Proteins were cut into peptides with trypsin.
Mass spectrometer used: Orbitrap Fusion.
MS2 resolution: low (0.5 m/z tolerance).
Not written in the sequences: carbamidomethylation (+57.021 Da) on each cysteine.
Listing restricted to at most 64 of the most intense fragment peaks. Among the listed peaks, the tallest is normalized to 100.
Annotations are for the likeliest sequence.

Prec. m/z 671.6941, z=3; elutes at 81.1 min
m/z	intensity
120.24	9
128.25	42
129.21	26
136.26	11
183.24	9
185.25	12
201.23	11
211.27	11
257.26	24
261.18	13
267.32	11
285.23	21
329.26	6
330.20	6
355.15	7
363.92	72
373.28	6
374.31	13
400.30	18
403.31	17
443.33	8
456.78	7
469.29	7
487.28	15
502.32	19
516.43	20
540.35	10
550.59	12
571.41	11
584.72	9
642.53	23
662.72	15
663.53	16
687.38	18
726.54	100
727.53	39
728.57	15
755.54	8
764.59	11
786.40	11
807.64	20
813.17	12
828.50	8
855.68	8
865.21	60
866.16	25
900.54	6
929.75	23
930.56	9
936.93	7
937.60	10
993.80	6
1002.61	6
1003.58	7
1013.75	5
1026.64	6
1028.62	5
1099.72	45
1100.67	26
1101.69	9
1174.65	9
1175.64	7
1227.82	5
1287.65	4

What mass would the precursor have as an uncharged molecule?
That works out to 2012.060 Da: (m/z − 1.00728) × 3.

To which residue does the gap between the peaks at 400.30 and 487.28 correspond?
The separation is 86.98, consistent with serine (S) at residue mass 87.03.

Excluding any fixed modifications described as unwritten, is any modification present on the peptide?
Yes, it carries acetylation on the N-terminus.

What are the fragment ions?
403.31 = y3+; 516.43 = y4+; 726.54 = y6+; 363.92 = y6++; 1002.61 = y8+; 1099.72 = y9+; 550.59 = y9++; 1227.82 = y10+; 443.33 = y11+++; 807.64 = y14++; 865.21 = y15++; 929.75 = y16++; 285.23 = b2+; 400.30 = b3+; 487.28 = b4+; 687.38 = b6+; 786.40 = b7+; 1174.65 = b10+; 1287.65 = b11+; 267.32 = b2-H2O+; 469.29 = b4-H2O+; 540.35 = b5-H2O+; 128.25 = a1+; 257.26 = a2+; 136.26 = imm Y; 727.53 = y6+ 13C; 1100.67 = y9+ 13C; 1175.64 = b10+ 13C

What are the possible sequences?
1. [+42.0106]-LEDSAEVKPYIPLLNNR	probable, 85%

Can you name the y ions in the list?
y3, y4, y6, y8, y9, y10, y11, y14, y15 and y16.

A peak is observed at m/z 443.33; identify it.
m/z: 443.33 | Ion: y11+++ | Description: the last 11 residues (VKPYIPLLNNR), charge 3+